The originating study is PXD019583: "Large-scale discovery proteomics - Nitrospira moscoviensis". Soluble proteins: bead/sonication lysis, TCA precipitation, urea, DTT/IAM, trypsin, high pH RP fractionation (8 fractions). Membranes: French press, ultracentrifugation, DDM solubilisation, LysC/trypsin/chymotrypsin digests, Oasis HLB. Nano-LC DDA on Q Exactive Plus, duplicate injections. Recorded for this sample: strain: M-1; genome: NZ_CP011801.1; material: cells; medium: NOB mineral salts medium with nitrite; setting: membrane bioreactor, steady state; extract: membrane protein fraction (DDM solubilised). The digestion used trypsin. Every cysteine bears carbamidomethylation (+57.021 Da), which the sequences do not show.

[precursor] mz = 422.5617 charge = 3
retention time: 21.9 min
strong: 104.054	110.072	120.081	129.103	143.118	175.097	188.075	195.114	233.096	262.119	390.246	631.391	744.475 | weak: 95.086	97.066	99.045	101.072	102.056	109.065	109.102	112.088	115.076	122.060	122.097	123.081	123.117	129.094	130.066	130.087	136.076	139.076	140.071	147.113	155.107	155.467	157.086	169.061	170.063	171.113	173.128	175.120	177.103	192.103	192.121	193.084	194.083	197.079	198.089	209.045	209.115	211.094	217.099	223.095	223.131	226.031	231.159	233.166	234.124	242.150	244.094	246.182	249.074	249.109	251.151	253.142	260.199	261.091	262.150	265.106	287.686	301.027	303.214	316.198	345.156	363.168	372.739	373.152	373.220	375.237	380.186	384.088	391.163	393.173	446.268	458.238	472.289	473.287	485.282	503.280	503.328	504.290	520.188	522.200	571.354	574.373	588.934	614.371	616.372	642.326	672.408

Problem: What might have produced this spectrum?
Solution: MEGGFLGALSRK [near certain, 99%]

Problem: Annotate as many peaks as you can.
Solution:
ion	m/z
immonium E	102.056
immonium M	104.054
immonium R-NH3	112.088
immonium F	120.081
y1-H2O	129.103
y1-NH3	130.087
y1	147.113
a2	233.096
internal-LGA	242.150
internal-EGG	244.094
b2	261.091
internal-GGF	262.119
y5^2	287.686
y2	303.214
y6^2	316.198
y7^2	372.739
y3-NH3	373.220
y3	390.246
internal-EGGF	391.163
y8^2	446.268
y4	503.328
b5	522.200
y5	574.373
y6-NH3	614.371
y6	631.391
y7	744.475

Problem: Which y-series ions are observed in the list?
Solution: y1, y2, y3, y4, y5, y6, y7 and y8.

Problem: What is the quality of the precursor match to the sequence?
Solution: Since the calculated m/z is 422.5605, the error works out to +2.7 ppm.

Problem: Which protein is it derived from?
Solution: TIGR00266 family protein (NITMOv2_4561, A0A0K2GJ25), residues 44 to 55.